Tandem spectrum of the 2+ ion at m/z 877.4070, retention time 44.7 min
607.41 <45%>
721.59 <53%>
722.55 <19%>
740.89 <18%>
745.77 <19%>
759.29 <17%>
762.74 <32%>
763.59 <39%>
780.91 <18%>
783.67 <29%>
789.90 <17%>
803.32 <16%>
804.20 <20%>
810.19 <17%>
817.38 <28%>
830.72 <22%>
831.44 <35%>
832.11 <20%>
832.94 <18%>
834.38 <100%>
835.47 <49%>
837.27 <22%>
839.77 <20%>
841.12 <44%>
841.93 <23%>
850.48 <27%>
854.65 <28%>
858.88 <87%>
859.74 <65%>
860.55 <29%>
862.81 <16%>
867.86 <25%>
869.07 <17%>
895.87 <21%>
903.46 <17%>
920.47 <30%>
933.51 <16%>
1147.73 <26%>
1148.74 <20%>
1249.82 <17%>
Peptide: DLEM[Oxidation]SDNVLNGDLFR
Match probability: 90%
Modifications: oxidation on M4 | Chemical formula: C73H116N20O28S | Bonds covered: 6 of 14 | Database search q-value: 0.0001 | Protein match: Lipoteichoic acid synthase (ltaS, Q99VQ4) | Location: 605-619 | Species: Staphylococcus aureus | Residues whose order the peaks leave open: D1-L2, E3-M4, S5-N7, G11-R15
Peak identities: y5 607.41, y6 721.59, y6 M+1 722.55, y13(2+) 763.59, b7-H2O 803.32, y7 834.38, y7 M+1 835.47, b8-NH3 903.46, b8 920.47, y8 933.51, b10 1147.73, b10 M+1 1148.74, y11 1249.82

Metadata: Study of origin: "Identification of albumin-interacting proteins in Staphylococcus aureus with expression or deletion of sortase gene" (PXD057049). The analysed material came from Staphylococcus aureus. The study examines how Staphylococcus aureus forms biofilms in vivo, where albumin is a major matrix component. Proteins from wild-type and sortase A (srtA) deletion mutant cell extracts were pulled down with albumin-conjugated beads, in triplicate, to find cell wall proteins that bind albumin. Sample details: genotype: srtA deletion; treatment: albumin bait; extract: albumin pull-down. Protein digestion was performed with trypsin. How were the spectra acquired? On LTQ Orbitrap Elite, using CID. Fragment tolerance: 0.5 m/z.